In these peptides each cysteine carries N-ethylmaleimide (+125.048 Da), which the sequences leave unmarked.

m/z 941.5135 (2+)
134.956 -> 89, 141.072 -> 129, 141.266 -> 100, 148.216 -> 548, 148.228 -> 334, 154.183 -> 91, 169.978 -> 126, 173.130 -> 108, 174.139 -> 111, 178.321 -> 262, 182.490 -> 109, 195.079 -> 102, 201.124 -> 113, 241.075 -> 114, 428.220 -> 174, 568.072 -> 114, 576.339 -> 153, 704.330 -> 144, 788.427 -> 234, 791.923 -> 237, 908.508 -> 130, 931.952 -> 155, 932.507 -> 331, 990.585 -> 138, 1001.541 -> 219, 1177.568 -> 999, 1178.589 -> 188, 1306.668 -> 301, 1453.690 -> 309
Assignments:
a2 173.130
b2 201.124
y6 576.339
y8 788.427
y15^2 791.923
prec-H2O^2 932.507
y10 1001.541
Candidate: SIVLMSHLGRPN(deam)GSVVSK
Confidence: strong, 85%
Other contenders: something else (very weak, 15%)
Modifications: deamidation on N12 | Calculated mass: 1881.0142 Da | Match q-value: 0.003 | Protein's organism: Rhodotorula toruloides | Order taken from the database: S1-I2, L4-L8, G9-R10, P11-N12, G13-K18

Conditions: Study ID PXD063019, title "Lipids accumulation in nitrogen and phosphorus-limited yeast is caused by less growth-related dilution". Species listed for the study: Yarrowia lipolytica and Rhodotorula toruloides. Conditions of this sample: strain: IFO0880; material: cells; method: label-free data-dependent acquisition, Orbitrap Fusion Lumos. The enzyme used for digestion was trypsin. Fragmentation technique: HCD.